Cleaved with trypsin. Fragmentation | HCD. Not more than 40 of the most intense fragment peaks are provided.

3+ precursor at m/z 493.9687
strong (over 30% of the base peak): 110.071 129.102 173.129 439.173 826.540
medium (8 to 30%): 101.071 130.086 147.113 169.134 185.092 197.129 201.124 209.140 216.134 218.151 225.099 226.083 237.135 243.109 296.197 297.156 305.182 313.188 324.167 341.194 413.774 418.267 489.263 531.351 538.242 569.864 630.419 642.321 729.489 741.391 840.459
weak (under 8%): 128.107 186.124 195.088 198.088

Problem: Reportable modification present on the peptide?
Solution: The answer is no.

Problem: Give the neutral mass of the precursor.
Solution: M = (m/z − 1.00728) × 3 = 1478.884 Da.

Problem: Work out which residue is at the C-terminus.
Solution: It is lysine (K).

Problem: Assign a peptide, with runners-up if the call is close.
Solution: QNVPSKPVVILSAK (very high)

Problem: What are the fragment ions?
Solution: a1 = 101.071, y1-H2O = 129.102, y1-NH3 = 130.086, y1 = 147.113, y2-NH3 = 201.124, y2 = 218.151, b2-H2O = 225.099, b2-NH3 = 226.083, b2 = 243.109, internal PVV = 296.197, y3 = 305.182, internal PSK = 313.188, b3-H2O = 324.167, y8(2+) = 413.774, y4 = 418.267, y5 = 531.351, y11(2+) = 569.864, y6 = 630.419, y7 = 729.489, y8 = 826.540

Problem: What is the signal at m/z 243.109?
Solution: Assignment for m/z 243.109: b2, i.e. the first 2 residues (QN), charge 1+.

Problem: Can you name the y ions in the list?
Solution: y1, y2, y3, y4, y5, y6, y7, y8 and y11.

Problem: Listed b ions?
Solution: b2.

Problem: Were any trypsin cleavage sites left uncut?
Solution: None present.